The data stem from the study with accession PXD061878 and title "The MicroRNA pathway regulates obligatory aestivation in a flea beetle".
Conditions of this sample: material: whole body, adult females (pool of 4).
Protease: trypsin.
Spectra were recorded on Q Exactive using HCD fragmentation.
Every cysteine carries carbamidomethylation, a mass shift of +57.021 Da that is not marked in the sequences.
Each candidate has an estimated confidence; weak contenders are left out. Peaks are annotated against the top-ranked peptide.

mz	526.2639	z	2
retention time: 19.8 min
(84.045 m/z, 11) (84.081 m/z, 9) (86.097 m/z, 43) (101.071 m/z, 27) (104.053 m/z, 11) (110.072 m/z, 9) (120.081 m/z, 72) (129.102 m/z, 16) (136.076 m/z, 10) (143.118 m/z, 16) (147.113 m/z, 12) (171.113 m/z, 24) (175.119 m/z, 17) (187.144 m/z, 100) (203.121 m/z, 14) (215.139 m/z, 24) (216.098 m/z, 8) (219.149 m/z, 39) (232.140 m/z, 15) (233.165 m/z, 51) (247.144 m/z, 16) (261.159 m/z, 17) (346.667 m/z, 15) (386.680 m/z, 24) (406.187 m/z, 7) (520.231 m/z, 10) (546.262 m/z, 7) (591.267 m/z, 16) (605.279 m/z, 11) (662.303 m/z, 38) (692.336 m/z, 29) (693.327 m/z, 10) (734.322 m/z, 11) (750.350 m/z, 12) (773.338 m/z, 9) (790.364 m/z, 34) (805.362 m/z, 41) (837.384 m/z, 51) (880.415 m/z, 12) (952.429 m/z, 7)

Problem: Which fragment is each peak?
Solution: imm(E-H2O) at 84.045, imm(L/I) at 86.097, imm(Q) at 101.071, imm(F) at 120.081, y(1) at 175.119, a(2) at 187.144, b(2) at 215.139, y(4) at 546.262, y(5) at 693.327, y(6) at 750.350, y(7) at 837.384

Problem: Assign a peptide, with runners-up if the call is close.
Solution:
1) TLSGFEQNR, fairly high
Probable co-eluting peptide: VFAENMQGR [z=2] - y(2) at 232.140, b(2) at 247.144, y(5) at 605.279, y(6) at 734.322, y(7) at 805.362, y(8) at 952.429